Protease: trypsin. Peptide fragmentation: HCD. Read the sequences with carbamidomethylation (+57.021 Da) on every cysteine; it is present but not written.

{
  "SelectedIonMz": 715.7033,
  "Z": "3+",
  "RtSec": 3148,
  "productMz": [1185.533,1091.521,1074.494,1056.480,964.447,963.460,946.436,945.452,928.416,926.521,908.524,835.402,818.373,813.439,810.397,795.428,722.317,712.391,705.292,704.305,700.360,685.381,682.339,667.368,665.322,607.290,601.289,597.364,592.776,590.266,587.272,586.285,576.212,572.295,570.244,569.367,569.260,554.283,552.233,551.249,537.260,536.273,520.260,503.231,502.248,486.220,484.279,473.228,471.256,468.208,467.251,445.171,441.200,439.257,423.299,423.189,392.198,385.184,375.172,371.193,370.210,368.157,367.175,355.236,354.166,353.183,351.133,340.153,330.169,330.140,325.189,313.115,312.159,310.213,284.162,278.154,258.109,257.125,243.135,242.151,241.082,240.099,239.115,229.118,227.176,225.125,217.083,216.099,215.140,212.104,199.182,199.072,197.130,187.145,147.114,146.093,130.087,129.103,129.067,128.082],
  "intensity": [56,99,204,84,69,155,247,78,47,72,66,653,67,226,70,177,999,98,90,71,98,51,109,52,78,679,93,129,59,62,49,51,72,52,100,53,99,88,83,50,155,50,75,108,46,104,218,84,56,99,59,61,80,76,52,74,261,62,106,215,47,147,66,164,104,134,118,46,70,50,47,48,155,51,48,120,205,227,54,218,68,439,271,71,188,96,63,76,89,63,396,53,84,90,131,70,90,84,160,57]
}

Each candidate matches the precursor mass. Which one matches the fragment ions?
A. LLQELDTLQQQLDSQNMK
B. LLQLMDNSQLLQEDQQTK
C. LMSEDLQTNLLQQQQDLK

Answer A: LLQELDTLQQQLDSQNMK. Number of matched b and y ions: 16 for A, 3 for B and 1 for C.

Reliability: firm
Matched peaks:
y1-H2O: 129.103
y1-NH3: 130.087
y1: 147.114
internal TL-CO: 187.145
internal TL-H2O: 197.130
internal DT-H2O: 199.072
a2: 199.182
internal TL: 215.140
internal SQ: 216.099
internal DT: 217.083
internal EL-H2O: 225.125
b2: 227.176
internal LD: 229.118
internal QE-H2O: 240.099
internal LQ: 242.151
internal EL: 243.135
internal QQ: 257.125
internal QE: 258.109
y2: 278.154
internal LDT-H2O: 312.159
internal SQN: 330.140
internal LDT: 330.169
internal LQE-H2O: 353.183
b3: 355.236
internal LQQ: 370.210
internal LQE: 371.193
y3-NH3: 375.172
internal QQQ: 385.184
y3: 392.198
internal DSQN: 445.171
b4-NH3: 467.251
internal TLQQ: 471.256
y8-H2O 2+: 473.228
b4: 484.279
internal QELD: 486.220
y4-H2O: 502.248
y4-NH3: 503.231
y4: 520.260
y9-H2O 2+: 537.260
a5: 569.367
y5-NH3: 590.266
b5: 597.364
y10-H2O 2+: 601.289
y5: 607.290
y6-H2O: 704.305
y6-NH3: 705.292
b6: 712.391
y6: 722.317
b7-H2O: 795.428
b7: 813.439
y7-NH3: 818.373
y7: 835.402
b8: 926.521
y8-H2O: 945.452
y8-NH3: 946.436
y8: 963.460
y9-NH3: 1074.494
y9: 1091.521